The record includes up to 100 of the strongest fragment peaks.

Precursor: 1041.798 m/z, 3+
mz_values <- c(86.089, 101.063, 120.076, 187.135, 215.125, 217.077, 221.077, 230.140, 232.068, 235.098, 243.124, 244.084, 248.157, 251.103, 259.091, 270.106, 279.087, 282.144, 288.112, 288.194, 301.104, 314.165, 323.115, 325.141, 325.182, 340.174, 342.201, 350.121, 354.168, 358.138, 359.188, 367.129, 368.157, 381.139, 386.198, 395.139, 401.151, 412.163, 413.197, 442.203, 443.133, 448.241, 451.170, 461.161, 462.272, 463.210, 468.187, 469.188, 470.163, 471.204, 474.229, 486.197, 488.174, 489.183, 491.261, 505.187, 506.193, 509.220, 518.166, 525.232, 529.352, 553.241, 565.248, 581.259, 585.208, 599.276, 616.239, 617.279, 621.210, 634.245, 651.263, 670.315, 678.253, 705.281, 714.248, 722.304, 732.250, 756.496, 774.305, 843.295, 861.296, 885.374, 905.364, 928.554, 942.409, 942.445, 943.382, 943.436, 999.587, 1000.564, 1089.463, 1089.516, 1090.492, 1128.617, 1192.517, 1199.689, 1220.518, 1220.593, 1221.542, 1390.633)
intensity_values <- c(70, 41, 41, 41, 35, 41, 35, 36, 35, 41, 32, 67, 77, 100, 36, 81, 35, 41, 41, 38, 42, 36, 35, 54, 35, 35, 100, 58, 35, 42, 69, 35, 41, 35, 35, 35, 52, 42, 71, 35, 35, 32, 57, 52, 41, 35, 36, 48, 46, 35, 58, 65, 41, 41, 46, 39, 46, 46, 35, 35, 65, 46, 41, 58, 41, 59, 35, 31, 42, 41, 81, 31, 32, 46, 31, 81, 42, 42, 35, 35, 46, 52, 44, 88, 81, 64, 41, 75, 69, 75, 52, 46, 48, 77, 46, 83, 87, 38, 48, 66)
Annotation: 248.157 = y(2)+ +TK | 722.304 = y(6)+ | 885.374 = y(7)+ +Y | 942.409 = y(8)+ +G | 1089.463 = y(9)+ +F | 1220.518 = y(10)+ +M | 1390.633 = y(12)+ +GL | 506.193 = b(5)+ | 621.210 = b(6)+ +D | 359.188 = y(3)-H2O+ | 474.229 = y(4)-NH3+ | 634.245 = y(5)-NH3+ | 705.281 = y(6)-NH3+ | 270.106 = b(3)-H2O+ | 401.151 = b(4)-H2O+ | 488.174 = b(5)-H2O+ | 732.250 = b(7)-H2O+ | 861.296 = b(8)-H2O+ | 368.157 = int(FGY) | 395.139 = int(YAC(cam))
Possible sequences:
- EGTMSDEEIEAIGAGDQGLMFGYAC(cam)NETK (0.90)
Modified residues: carbamidomethylation on C25; Intensity explained: 23%; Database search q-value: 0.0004; Order not fixed by the main ion series: E1-S5, E7-Q17, G18-L19, A24-E27, T28-K29

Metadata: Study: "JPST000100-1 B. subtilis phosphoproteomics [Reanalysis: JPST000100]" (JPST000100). Species: Bacillus subtilis. Recorded for this sample: extract: phosphopeptide enrichment. The proteins were cleaved with trypsin. Recorded on TripleTOF 5600.